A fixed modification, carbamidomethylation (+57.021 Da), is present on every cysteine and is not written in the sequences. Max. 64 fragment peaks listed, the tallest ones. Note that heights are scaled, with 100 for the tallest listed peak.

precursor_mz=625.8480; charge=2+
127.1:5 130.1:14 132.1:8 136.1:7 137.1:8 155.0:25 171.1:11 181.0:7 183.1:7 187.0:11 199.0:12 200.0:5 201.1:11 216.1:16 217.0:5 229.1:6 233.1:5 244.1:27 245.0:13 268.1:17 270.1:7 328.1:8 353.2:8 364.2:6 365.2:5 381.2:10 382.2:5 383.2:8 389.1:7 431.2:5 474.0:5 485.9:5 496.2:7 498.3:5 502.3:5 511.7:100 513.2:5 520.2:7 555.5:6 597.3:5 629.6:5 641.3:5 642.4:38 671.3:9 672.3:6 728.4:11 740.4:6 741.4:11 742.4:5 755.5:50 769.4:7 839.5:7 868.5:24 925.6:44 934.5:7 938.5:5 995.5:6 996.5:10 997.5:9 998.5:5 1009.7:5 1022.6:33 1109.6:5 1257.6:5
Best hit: LDPGLIMEQVK[+8.0142]
Certainty: very high
Mods: a heavy SILAC label on K11; Calculated monoisotopic mass: 1249.6832 Da; Matched intensity: 48%; Observed mass: 1249.681 Da; Order not shown by the fragments: L1-D2, E8-V10
Assigned peaks: {"137.1": "y_1-H2O", "155.0": "y_1", "201.1": "a_2", "229.1": "b_2", "364.2": "y_3-H2O", "383.2": "b_4", "496.2": "b_5", "511.7": "y_9(2+)", "642.4": "y_5", "740.4": "b_7", "755.5": "y_6", "868.5": "y_7", "925.6": "y_8", "1022.6": "y_9"}

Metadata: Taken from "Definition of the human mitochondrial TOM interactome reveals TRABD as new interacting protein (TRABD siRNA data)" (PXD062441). Organism: Homo sapiens. Experimental condition: strain: HEK293 Flp-In T-REx; material: whole cell lysate; medium: SILAC DMEM high glucose with 10% dialyzed FBS; time: 72 h after siRNA transfection; silac mix: TRABD siRNA versus non-targeting siRNA. Digestion: trypsin. Spectra from Orbitrap Ascend, fragmentation method HCD. The fragment scans are low resolution (about ±0.5 m/z).